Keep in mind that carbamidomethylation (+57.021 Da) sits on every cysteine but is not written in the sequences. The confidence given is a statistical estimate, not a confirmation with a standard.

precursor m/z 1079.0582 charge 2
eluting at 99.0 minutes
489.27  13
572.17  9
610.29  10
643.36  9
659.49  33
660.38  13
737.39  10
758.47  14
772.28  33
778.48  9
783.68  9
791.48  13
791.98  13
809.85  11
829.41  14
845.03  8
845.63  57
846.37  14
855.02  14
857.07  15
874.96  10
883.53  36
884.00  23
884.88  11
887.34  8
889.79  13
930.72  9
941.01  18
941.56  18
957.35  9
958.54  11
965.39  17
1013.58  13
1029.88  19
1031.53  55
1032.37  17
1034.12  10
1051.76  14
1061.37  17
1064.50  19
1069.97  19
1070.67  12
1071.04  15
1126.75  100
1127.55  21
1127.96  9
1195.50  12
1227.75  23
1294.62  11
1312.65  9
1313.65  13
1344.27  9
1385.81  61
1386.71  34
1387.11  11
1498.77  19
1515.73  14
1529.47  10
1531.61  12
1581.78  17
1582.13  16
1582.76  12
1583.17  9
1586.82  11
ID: FEDPSPVGTTPALSVGLSGGLR
Estimated probability: 0.99
Could also be: -
Molecular formula: C95H153N25O32
Monoisotopic mass: 2156.1113 Da
Bonds covered: 12 of 21
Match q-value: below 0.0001
Neutral mass: 2156.102 Da
Order not fixed by the main ion series: F1-E2, P4-S5, P6-V7, G16-R22
Annotation:
- 489.27: b4 or y5
- 659.49: y7
- 660.38: y7 isotope
- 758.47: y8
- 772.28: b7
- 791.48: y17++
- 829.41: b8
- 845.63: y9
- 883.53: y19++
- 930.72: b9
- 941.01: y20++
- 958.54: y10
- 1013.58: b10-H2O
- 1029.88: y11
- 1031.53: b10
- 1032.37: b10 isotope
- 1069.97: precursor-H2O++
- 1126.75: y12
- 1227.75: y13
- 1294.62: b13-H2O
- 1312.65: b13
- 1385.81: y15
- 1386.71: y15 isotope
- 1498.77: b15
- 1581.78: y17

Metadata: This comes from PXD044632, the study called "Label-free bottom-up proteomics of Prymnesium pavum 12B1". Source species: Prymnesium parvum. The peptides result from digestion with trypsin. The mass spectrometer used was Orbitrap Fusion, with CID as the fragmentation method. Low-resolution MS/MS; allow 0.5 m/z on fragment masses.